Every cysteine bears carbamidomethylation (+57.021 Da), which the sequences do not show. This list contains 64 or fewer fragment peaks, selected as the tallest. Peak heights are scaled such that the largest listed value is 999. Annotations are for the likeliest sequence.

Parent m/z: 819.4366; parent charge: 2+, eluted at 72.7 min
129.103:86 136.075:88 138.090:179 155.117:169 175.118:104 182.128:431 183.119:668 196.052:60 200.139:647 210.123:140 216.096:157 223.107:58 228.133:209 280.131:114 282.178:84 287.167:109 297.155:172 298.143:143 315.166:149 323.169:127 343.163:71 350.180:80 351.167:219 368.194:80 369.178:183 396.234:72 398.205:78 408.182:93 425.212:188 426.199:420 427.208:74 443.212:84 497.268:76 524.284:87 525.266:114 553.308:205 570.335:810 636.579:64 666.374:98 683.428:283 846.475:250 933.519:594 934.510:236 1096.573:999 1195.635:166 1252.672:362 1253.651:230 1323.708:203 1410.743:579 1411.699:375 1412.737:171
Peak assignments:
imm Y 136.075
y1 175.118
a2 200.139
b2-H2O 210.123
SAG internal 216.096
b2 228.133
a3 287.167
b3-H2O 297.155
b3-NH3 298.143
b3 315.166
b4-H2O 368.194
b4-NH3 369.178
b5-H2O 425.212
b5-NH3 426.199
b6-H2O 524.284
b6-NH3 525.266
y5-NH3 553.308
y5 570.335
y6 683.428
y7 846.475
y8 933.519
y9 1096.573
y10 1195.635
y11 1252.672
y12 1323.708
y13 1410.743
Rank 1: QVSAGVYSYLPLANR
Confidence: confident
Also possible: none found
Mods: none; Calculated monoisotopic mass: 1636.8573 Da; Matched intensity: 65%; Bonds covered: 10 of 14; Protein: Proline--tRNA ligase (proS, Q04MI4); Organism: Streptococcus pneumoniae

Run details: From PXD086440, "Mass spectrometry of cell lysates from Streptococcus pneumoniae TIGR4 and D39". Species listed for the study: Streptococcus pneumoniae TIGR4 and Streptococcus pneumoniae D39. For digestion, trypsin was used. For these measurements the instrument was Q Exactive HF.